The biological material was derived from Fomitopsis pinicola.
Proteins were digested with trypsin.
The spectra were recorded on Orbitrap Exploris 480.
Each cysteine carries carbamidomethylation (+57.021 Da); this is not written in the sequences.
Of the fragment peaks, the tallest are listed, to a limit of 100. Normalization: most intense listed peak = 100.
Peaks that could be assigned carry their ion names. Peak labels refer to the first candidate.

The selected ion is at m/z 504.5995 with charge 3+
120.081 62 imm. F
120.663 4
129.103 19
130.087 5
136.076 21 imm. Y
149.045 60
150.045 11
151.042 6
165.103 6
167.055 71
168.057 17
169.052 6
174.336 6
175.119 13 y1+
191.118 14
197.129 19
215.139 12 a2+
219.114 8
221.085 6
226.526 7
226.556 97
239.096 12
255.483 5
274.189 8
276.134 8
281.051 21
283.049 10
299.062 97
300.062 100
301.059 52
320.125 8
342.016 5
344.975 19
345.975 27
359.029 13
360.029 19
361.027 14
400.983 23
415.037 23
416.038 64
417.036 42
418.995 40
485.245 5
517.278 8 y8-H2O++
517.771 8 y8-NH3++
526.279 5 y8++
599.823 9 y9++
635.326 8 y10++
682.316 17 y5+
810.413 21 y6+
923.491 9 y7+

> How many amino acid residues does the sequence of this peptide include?
Length: 12 residues.

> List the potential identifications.
ELAFQIKNEYTR (99%)

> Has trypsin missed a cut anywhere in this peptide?
1 skipped, after K7.